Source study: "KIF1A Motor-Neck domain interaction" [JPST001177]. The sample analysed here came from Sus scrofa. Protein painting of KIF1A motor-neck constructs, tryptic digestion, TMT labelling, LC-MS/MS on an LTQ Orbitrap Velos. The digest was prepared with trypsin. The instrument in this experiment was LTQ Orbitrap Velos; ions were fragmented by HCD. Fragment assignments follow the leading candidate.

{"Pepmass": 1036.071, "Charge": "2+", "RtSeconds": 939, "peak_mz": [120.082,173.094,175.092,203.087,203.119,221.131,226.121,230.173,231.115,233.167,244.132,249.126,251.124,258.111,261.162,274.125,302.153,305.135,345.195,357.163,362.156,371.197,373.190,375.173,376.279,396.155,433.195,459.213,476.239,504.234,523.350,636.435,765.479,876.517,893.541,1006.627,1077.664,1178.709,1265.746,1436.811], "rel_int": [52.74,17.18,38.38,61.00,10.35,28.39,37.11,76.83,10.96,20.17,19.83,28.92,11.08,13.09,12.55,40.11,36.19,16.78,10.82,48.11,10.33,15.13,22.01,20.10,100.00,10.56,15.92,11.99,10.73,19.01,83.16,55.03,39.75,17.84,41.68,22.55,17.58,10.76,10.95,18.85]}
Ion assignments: imm(F) = 120.082 | int(AT) = 173.094 | a2 = 175.092 | b2 = 203.087 | int(TF-CO) = 221.131 | int(AAT-H2O) = 226.121 | whole tag = 230.173 | int(TF-H2O) = 231.115 | int(FI-CO) = 233.167 | int(AAT) = 244.132 | int(TF) = 249.126 | int(QE) = 258.111 | int(FI) = 261.162 | b3 = 274.125 | b4-H2O = 357.163 | int(IQE) = 371.197 | b4 = 375.173 | y1 = 376.279 | b5-H2O = 504.234 | y2 = 523.350 | y3 = 636.435 | y4 = 765.479 | y5-NH3 = 876.517 | y5 = 893.541 | y6 = 1006.627 | y7 = 1077.664 | y8 = 1178.709 | y9 = 1265.746 | y11 = 1436.811
Candidate sequences:
#1 MAATFIGNSTAIQELFK[+229.1629] (prob. 0.99)
PTMs: a TMT 6/10/11-plex tag on K17
Chemical formula: C91[13C]4H152N21[15N]O27S
Backbone bonds with an ion: 13 of 16